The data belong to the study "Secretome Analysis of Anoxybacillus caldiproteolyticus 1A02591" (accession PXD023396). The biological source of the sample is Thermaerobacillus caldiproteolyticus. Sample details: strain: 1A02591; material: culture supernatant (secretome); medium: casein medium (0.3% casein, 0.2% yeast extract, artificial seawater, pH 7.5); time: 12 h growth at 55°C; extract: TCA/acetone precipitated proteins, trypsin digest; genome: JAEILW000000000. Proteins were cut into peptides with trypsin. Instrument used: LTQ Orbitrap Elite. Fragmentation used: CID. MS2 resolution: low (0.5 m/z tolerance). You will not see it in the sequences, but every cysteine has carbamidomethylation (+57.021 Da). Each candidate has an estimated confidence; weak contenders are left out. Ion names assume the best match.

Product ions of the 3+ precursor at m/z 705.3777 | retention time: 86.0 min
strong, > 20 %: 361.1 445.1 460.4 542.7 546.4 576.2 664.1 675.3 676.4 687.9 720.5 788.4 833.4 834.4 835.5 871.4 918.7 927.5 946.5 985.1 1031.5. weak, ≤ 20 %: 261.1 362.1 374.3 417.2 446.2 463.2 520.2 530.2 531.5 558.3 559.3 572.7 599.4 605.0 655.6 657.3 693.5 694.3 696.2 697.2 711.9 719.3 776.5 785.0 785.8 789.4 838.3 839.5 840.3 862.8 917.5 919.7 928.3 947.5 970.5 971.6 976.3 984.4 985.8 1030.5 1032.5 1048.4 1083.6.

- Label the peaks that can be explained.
  261.1 (y2) | 374.3 (y3) | 445.1 (y4) | 546.4 (y5) | 675.3 (y6) | 788.4 (y7) | 917.5 (y8) | 1031.5 (y9) | 572.7 (y10++) | 970.5 (b8) | 1083.6 (b9) | 599.4 (b10++) | 664.1 (b11++) | 720.5 (b12++) | 785.0 (b13++) | 871.4 (b15++) | 927.5 (b16++) | 984.4 (b17++) | 657.3 (y6-H2O) | 446.2 (y4 13C) | 676.4 (y6 13C) | 789.4 (y7 13C) | 1032.5 (y9 13C)

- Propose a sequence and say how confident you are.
  1. ILRPTMEELNEIETALNK: 99%